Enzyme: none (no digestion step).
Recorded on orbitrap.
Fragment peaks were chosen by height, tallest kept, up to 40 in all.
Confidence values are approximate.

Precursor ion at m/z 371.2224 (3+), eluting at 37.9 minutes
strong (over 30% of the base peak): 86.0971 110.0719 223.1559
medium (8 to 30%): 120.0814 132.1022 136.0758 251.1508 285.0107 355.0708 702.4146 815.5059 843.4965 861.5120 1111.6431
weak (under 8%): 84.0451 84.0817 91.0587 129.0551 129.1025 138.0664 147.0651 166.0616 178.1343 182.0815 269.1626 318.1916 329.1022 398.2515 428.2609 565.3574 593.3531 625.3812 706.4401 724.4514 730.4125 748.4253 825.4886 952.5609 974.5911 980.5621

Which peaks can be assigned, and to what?
ion	m/z
imm(L/I)	86.0971
imm(H)	110.0719
y1	132.1022
a2	223.1559
b2	251.1508
y2	269.1626
y5	625.3812
y6-H2O	706.4401
y6	724.4514
a7	815.5059
b7-H2O	825.4886
b7	843.4965
y7	861.5120
a8	952.5609
y8	974.5911
b8	980.5621

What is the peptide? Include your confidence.
HIHVRISHL
Match confidence: 0.99
Also possible: -

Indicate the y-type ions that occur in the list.
y1, y2, y5, y6, y7 and y8.

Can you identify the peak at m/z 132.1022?
m/z 132.1022: y1, the last residue (L), charge 1+.

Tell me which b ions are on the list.
b2, b7 and b8.

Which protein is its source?
DNA replication licensing factor MCM2 (MCM2, P49736), residues 280 to 288.